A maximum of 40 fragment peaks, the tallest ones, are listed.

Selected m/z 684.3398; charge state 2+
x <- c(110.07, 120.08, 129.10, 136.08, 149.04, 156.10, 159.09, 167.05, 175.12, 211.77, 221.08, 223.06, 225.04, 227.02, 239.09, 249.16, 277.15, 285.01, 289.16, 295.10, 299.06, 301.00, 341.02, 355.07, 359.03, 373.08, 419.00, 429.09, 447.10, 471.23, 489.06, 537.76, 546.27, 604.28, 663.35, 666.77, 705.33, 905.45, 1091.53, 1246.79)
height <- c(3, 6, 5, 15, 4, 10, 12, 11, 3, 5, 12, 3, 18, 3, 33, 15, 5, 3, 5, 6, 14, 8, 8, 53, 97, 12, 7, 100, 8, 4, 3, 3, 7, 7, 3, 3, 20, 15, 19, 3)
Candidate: YLWK[Lactyl]TWEGGR [fairly high]
Modified residues: lactylation on K4; Monoisotopic mass: 1366.6670 Da; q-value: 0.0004; Precursor neutral mass: 1366.665 Da
Peak annotations:
136.08 → imm. Y
159.09 → imm. W
175.12 → y1
249.16 → a2
277.15 → b2
289.16 → y3
537.76 → y8-NH3^2+
546.27 → y8^2+
604.28 → y5
663.35 → b4
705.33 → y6
905.45 → y7
1091.53 → y8

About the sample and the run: The sample originates from Frankliniella sp. BIOUG14947-G11. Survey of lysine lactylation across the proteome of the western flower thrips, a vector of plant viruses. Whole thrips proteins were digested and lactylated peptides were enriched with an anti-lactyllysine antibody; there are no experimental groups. Whole thrips ground in liquid nitrogen, urea lysis, TCA precipitation, trypsin digestion, anti-L-lactyllysine antibody immunoaffinity enrichment; nanoLC reversed-phase C18, 60 min gradient, Orbitrap data-dependent MS/MS (HCD). Sample details: material: whole insect; extract: anti-lactyllysine immunoaffinity enrichment. Enzyme: trypsin. Instrument: Q Exactive HF (fragmentation by HCD).